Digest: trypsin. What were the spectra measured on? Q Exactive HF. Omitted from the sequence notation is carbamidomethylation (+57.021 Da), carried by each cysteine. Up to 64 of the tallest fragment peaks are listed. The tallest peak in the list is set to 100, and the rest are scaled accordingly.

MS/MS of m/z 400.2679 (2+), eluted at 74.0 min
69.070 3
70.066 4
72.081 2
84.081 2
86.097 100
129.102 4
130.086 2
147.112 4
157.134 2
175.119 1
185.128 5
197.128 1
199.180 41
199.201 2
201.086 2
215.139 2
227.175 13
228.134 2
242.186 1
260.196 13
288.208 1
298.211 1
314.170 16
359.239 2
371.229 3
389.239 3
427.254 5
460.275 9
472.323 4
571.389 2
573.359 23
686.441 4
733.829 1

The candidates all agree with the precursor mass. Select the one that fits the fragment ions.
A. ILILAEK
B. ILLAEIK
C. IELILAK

Final answer: B, ILLAEIK. Matching b and y ions: 5 for A, 7 for B and 2 for C.

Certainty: 99%
Peak assignments:
m/z 147.112: y_1+
m/z 260.196: y_2+
m/z 389.239: y_3+
m/z 460.275: y_4+
m/z 573.359: y_5+
m/z 686.441: y_6+
m/z 227.175: b_2+
m/z 129.102: y_1-H2O+
m/z 130.086: y_1-NH3+
m/z 242.186: y_2-H2O+
m/z 371.229: y_3-H2O+
m/z 199.180: a_2+
m/z 157.134: int. LA-CO
m/z 185.128: int. LA
m/z 201.086: int. AE
m/z 298.211: int. LLA
m/z 314.170: int. LAE
m/z 427.254: int. LLAE
m/z 84.081: immonium K-NH3
m/z 86.097: immonium L/I